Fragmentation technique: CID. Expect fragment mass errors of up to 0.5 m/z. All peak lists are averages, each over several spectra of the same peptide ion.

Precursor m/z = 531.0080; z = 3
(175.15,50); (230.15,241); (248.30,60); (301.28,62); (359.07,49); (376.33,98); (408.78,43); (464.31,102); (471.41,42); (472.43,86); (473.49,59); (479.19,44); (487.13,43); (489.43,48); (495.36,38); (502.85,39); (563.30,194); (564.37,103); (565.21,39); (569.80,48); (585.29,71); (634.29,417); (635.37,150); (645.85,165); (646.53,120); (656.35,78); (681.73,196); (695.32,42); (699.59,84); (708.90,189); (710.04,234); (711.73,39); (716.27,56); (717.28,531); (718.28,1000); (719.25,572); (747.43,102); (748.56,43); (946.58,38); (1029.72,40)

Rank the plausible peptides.
- (+229.16)-AYVALQALK(+229.16)R (0.99)

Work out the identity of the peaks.
175.15 y_1, 301.28 b_1, 464.31 b_2, 479.19 y_6^2, 563.30 b_3, 634.29 b_4, 635.37 b_4 M+1, 645.85 y_9^2, 699.59 y_4-NH3, 708.90 b_9^2, 747.43 b_5, 748.56 b_5 M+1, 946.58 b_7

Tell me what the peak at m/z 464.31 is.
m/z 464.31 represents b_2, namely the first 2 residues (AY), charge 1+.